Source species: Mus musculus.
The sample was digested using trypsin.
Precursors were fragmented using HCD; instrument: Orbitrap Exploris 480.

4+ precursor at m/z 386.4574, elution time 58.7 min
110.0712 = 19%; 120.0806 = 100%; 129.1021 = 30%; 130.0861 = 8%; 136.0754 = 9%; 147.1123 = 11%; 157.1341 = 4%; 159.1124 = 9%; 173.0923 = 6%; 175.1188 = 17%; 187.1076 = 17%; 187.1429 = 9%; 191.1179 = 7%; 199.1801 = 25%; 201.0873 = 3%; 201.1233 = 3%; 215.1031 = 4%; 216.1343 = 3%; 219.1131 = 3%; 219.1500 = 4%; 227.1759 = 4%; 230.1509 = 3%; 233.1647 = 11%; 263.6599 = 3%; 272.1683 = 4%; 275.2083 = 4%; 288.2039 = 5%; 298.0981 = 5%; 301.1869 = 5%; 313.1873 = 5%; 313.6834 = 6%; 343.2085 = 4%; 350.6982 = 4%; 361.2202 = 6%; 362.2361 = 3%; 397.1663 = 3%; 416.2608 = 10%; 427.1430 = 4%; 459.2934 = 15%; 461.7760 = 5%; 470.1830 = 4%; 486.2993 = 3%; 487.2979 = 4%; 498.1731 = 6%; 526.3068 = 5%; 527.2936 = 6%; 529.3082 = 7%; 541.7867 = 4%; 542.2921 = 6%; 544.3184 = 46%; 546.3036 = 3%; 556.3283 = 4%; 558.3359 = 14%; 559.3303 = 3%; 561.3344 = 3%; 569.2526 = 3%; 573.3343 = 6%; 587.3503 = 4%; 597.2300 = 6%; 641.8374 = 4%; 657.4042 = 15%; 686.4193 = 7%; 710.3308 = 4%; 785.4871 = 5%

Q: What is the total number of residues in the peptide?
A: 13 amino acid residues.

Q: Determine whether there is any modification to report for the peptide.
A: Yes - carbamidomethylation on C5.

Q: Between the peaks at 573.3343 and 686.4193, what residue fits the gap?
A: The step is 113.0850; leucine or isoleucine (L/I) has residue mass 113.0841 and matches it.

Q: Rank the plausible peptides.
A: LFAEC[Carbamidomethyl]HVINPSKK 99%

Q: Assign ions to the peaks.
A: {"147.1123": "y1", "275.2083": "y2", "362.2361": "y3", "459.2934": "y4", "230.1509": "y4^2+", "573.3343": "y5", "686.4193": "y6", "785.4871": "y7", "461.7760": "y8^2+", "541.7867": "y9^2+", "641.8374": "y11^2+", "129.1021": "y1-H2O", "130.0861": "y1-NH3", "233.1647": "a2", "313.1873": "internal-PSK", "397.1663": "internal-C[Carbamidomethyl]HV", "498.1731": "internal-AEC[Carbamidomethyl]H", "110.0712": "imm. H", "120.0806": "imm. F"}

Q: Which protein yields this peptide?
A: E3 ubiquitin-protein ligase ARIH1 (Arih1, Q9Z1K5), residues 155 to 167.